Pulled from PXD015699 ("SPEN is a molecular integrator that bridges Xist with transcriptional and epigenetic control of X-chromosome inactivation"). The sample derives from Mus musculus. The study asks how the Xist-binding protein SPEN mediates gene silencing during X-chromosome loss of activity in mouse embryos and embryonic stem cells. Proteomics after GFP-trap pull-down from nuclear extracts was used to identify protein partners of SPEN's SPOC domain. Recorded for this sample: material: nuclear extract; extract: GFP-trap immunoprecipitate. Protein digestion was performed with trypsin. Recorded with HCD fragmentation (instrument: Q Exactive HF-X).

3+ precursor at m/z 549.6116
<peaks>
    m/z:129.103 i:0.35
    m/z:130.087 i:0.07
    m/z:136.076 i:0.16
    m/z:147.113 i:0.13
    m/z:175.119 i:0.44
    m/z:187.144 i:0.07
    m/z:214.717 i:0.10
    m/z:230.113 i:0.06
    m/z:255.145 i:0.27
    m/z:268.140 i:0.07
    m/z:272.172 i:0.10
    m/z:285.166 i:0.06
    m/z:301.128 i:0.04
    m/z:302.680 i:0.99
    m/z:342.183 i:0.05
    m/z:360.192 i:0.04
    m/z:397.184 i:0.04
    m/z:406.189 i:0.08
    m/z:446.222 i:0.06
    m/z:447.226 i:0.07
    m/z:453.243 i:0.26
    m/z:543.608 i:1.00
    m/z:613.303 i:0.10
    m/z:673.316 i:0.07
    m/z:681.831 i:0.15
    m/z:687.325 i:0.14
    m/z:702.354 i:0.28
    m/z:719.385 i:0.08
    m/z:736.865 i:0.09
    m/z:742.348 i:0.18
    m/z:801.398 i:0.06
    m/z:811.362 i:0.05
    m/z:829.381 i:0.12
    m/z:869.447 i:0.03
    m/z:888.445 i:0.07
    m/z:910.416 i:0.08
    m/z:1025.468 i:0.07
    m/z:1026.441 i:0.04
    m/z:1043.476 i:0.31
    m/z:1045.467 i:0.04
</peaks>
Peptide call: QREQAESVDSSRVR
Estimated confidence: 99%
Modifications: none; Precursor mass error: -0.1 ppm; Share of listed intensity explained: 73%; Backbone bonds with an ion: 8 of 13; Organism: Mus musculus; Residues whose order the peaks leave open: Q1-R2, E3-A5, S10-R12
Ions assigned: 175.12 is y1, 268.14 is b2-NH3, 285.17 is b2, 302.68 is y5++, 360.19 is y6++, 397.18 is b3-NH3, 406.19 is b7-H2O++, 453.24 is y8++, 543.61 is precursor-H2O+++, 613.30 is b5, 673.32 is y12-NH3++, 681.83 is y12++, 687.33 is b12++, 702.35 is y6-NH3, 719.39 is y6, 736.87 is b13++, 742.35 is b6, 811.36 is b7-H2O, 829.38 is b7, 888.45 is y8-NH3, 1025.47 is b9-H2O, 1026.44 is b9-NH3, 1043.48 is b9